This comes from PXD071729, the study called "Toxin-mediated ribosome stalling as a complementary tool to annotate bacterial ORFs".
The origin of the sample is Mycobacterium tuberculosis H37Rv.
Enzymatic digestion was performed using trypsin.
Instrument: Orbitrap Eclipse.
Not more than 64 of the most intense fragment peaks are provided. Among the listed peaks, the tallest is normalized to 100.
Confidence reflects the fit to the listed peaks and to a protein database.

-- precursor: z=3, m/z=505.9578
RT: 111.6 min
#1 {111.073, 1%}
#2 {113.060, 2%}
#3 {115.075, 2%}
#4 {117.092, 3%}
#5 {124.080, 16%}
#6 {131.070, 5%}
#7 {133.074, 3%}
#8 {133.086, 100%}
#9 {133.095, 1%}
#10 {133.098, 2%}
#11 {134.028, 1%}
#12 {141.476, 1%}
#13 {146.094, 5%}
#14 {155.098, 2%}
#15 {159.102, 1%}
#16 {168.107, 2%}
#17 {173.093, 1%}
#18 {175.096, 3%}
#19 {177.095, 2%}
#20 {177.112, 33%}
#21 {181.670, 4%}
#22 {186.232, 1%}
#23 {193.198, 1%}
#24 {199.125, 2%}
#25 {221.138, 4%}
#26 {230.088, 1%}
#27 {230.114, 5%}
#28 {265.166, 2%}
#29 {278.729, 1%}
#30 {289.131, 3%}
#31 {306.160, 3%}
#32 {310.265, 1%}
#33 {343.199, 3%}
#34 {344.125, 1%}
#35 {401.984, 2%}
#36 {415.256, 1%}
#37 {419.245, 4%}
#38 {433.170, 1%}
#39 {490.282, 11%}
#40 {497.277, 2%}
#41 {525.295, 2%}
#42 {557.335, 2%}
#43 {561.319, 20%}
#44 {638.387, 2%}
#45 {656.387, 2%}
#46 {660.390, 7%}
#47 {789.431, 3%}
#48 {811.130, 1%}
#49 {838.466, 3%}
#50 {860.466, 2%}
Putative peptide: TQLLTVAEVAALMR, secure
Mods: none | Calculated monoisotopic mass: 1514.8490 Da | Matched intensity: 23% | Backbone bonds with an ion: 10 of 13 | Neutral mass: 1514.852 Da
Peak identities:
#1 {111.073, 1%} n/a
#2 {113.060, 2%} n/a
#3 {115.075, 2%} n/a
#4 {117.092, 3%} n/a
#5 {124.080, 16%} n/a
#6 {131.070, 5%} n/a
#7 {133.074, 3%} n/a
#8 {133.086, 100%} n/a
#9 {133.095, 1%} n/a
#10 {133.098, 2%} n/a
#11 {134.028, 1%} n/a
#12 {141.476, 1%} n/a
#13 {146.094, 5%} n/a
#14 {155.098, 2%} n/a
#15 {159.102, 1%} n/a
#16 {168.107, 2%} n/a
#17 {173.093, 1%} n/a
#18 {175.096, 3%} n/a
#19 {177.095, 2%} n/a
#20 {177.112, 33%} n/a
#21 {181.670, 4%} n/a
#22 {186.232, 1%} n/a
#23 {193.198, 1%} n/a
#24 {199.125, 2%} n/a
#25 {221.138, 4%} n/a
#26 {230.088, 1%} n/a
#27 {230.114, 5%} b2
#28 {265.166, 2%} n/a
#29 {278.729, 1%} n/a
#30 {289.131, 3%} y2-NH3
#31 {306.160, 3%} y2
#32 {310.265, 1%} n/a
#33 {343.199, 3%} b3
#34 {344.125, 1%} n/a
#35 {401.984, 2%} n/a
#36 {415.256, 1%} n/a
#37 {419.245, 4%} y3
#38 {433.170, 1%} n/a
#39 {490.282, 11%} y4
#40 {497.277, 2%} n/a
#41 {525.295, 2%} n/a
#42 {557.335, 2%} b5
#43 {561.319, 20%} y5
#44 {638.387, 2%} b6-H2O
#45 {656.387, 2%} n/a
#46 {660.390, 7%} y6
#47 {789.431, 3%} y7
#48 {811.130, 1%} n/a
#49 {838.466, 3%} b8-H2O
#50 {860.466, 2%} y8